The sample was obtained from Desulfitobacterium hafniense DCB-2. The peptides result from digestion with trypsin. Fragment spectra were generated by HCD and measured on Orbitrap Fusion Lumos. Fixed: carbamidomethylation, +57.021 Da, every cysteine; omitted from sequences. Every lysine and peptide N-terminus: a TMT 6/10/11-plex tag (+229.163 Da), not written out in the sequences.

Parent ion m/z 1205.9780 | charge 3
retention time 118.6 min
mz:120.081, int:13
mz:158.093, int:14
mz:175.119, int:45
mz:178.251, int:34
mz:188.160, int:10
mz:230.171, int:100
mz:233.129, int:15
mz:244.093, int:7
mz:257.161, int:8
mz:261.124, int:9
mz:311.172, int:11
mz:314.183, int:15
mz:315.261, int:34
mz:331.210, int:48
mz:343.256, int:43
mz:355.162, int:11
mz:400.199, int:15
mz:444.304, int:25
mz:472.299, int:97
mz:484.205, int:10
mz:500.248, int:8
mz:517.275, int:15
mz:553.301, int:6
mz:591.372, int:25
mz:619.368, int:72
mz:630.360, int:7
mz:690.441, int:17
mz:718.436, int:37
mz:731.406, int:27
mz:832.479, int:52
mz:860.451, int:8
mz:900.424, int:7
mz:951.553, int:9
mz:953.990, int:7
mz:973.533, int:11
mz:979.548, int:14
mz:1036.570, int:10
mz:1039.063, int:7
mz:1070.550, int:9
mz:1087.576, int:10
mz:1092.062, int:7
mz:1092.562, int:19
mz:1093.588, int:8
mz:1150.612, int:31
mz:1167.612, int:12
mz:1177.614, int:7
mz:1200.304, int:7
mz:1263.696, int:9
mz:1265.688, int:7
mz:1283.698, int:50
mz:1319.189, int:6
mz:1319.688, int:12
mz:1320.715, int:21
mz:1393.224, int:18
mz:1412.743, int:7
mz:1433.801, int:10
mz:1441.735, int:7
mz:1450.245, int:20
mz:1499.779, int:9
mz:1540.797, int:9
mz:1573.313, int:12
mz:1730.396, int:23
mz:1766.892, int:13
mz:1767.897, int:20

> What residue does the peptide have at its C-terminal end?
Residue: arginine (R).

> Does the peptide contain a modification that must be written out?
No, none.

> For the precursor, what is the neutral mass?
The m/z less the proton mass (1.00728), all multiplied by 3, is 3614.912 Da.

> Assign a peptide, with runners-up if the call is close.
LEFVNFGGGIGIPYRPEQEPVNLETIGEGVR (0.99)

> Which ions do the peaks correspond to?
mz,ion
230.171,tag ion
472.299,b2
619.368,b3
832.479,b5
1283.698,y12
331.210,y3
175.119,y1
343.256,b1
718.436,b4
315.261,a1
1150.612,b9
731.406,y7
591.372,a3
444.304,a2
1320.715,b11
1767.897,y16 isotope
690.441,a4
314.183,y3-NH3
233.129,int(PY-CO)
517.275,y5
158.093,y1-NH3
979.548,b6
120.081,Imm-F
1766.892,y16
1319.688,y25++ isotope
973.533,y9
355.162,int(PEQ)
311.172,int(PVN)
1087.576,y10
1036.570,b7
1433.801,b12
484.205,int(PEQE)
1070.550,y10-NH3
1540.797,y14
1263.696,b10
951.553,a6
261.124,int(PY)
860.451,y8
500.248,y5-NH3
1093.588,b8
257.161,y2-NH3
244.093,int(GEG)
1265.688,y12-H2O
1412.743,y13
1200.304,p-NH3+++
630.360,y6
1092.062,y19++
553.301,int(PVNLE)
1319.189,y25++

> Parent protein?
Diaminopimelate decarboxylase (lysA, B8G0D4), residues 222 to 252.

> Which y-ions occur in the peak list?
y1, y3, y5, y6, y7, y8, y9, y10, y12, y13, y14, y16, y19 and y25.